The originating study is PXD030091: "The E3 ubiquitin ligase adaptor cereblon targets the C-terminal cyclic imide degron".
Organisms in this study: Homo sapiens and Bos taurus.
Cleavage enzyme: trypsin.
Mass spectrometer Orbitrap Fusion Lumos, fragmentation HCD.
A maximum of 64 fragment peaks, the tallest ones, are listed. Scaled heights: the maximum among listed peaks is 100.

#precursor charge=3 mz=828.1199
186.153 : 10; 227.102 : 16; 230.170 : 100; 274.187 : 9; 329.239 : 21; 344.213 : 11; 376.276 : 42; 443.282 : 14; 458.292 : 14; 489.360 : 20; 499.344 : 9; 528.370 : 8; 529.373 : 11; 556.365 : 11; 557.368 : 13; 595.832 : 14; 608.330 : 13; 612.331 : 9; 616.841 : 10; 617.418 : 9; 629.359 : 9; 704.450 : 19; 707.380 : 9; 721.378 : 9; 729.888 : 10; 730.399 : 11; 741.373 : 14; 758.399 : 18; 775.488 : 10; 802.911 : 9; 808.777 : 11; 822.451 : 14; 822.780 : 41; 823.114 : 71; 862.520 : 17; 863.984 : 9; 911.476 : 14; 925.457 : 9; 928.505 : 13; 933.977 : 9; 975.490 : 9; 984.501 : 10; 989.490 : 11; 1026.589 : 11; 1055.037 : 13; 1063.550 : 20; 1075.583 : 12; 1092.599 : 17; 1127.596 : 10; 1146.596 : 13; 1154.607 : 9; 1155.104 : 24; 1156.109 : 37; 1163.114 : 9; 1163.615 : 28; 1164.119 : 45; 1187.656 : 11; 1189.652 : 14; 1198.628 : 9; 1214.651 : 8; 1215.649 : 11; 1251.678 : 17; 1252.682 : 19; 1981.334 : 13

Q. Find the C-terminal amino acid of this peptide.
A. Lysine [K].

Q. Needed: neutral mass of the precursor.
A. The value is 2481.338 Da, the product of (m/z − 1.00728) and 3.

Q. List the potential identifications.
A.
  [+229.1629]-NREELGFRPEYSASQLK[+229.1629], 0.99

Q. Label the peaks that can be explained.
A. 230.170 cleaved tag | 344.213 b1 | 376.276 y1 | 489.360 y2 | 612.331 b3-NH3 | 617.418 y3 | 629.359 b3 | 704.450 y4 | 730.399 a4 | 741.373 b4-NH3 | 758.399 b4 | 775.488 y5 | 822.451 p-NH3+++ | 862.520 y6 | 911.476 b6-NH3 | 928.505 b6 | 1214.651 b8-NH3 | 1215.649 b8-NH3 iso1 | 1251.678 y9 | 1252.682 y9 iso1